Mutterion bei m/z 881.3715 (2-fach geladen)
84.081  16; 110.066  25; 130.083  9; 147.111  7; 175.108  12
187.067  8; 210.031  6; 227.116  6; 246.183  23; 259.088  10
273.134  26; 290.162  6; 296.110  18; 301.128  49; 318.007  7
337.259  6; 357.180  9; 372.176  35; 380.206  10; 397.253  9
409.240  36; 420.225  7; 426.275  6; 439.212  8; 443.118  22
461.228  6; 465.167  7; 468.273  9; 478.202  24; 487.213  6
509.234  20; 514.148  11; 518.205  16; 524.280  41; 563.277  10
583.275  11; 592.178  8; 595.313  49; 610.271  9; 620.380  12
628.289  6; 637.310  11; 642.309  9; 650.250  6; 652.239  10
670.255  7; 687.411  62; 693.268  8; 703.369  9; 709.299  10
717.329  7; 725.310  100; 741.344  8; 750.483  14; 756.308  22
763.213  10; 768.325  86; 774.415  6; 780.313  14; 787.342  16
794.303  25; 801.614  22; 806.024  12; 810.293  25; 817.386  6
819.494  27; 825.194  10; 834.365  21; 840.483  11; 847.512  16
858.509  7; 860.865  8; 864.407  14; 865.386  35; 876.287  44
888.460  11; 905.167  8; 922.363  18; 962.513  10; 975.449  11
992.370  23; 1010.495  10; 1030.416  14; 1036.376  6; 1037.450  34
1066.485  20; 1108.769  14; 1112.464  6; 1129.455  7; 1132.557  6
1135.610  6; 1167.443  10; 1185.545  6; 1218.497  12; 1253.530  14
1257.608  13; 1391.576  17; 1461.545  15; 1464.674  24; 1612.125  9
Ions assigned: 84.081 = imm K-17 | 147.111 = y1 | 246.183 = y2 | 273.134 = a2 | 301.128 = b2 | 372.176 = b3 | 409.240 = y3 | 509.234 = b4 | 524.280 = y4 | 595.313 = y5 | 610.271 = b5 | 725.310 = b6 | 876.287 = b7 | 1037.450 = y9 | 1167.443 = b10 | 1253.530 = y11
Leading candidate: HYAHTDC[+47.9847]PGHADYVK (prob. 90%)
Chemical formula: C75H104N22O26S; Monoisotopic mass: 1760.7213 Da; Precursor error: +4.1 ppm; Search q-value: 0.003; Organism: Homo sapiens; Neutral mass: 1760.728 Da; Residues the ladder does not order: H1-Y2, P8-H10

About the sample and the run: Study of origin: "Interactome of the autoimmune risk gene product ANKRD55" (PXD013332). The sample comes from Homo sapiens. The study maps protein interaction partners of ANKRD55, the product of an autoimmune risk gene. FLAG-tagged ANKRD55 isoform 001 was overexpressed in HEK293 cells and immunoprecipitated from total protein extracts and sucrose-gradient-purified nuclear extracts. The immunoprecipitates were compared with mock immunoprecipitates from untransfected cells in three independent experiments, using spectral counting. Digestion: trypsin. How were the ions fragmented? By CID.